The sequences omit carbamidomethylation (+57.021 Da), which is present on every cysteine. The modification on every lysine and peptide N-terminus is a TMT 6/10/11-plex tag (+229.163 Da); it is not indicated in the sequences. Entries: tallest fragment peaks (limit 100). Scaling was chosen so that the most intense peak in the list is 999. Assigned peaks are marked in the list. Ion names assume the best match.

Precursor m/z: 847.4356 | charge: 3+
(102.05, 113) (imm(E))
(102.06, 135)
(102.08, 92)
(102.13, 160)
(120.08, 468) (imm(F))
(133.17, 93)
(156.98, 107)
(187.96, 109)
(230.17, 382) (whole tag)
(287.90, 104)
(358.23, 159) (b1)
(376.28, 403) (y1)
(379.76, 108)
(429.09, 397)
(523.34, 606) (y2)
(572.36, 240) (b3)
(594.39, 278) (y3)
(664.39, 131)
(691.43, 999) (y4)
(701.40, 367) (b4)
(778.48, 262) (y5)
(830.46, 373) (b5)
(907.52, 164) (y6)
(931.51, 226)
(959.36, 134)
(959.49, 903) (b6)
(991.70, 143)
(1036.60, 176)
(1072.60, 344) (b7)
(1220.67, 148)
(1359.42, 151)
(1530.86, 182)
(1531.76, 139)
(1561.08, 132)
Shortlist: {"QTLEEELFGNNEESPAFK": "high"}
Modifications: only the fixed ones
Chemical formula: C107[13C]8H176N24[15N]2O38
Calculated monoisotopic mass: 2539.2848 Da
Share of listed intensity explained: 68%
Stretches of unproven order: T2-L3, F8-E12

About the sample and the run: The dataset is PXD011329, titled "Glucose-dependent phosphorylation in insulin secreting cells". The sample analysed here came from Rattus norvegicus. Sample conditions: strain: INS-1E; material: cell lysate; medium: Krebs-Ringer bicarbonate HEPES buffer; multiplexed conditions: high glucose 16.7 mM and low glucose 2.5 mM at 5, 30 and 60 min. Digest: trypsin. Mass spectrometer: LTQ Orbitrap Elite.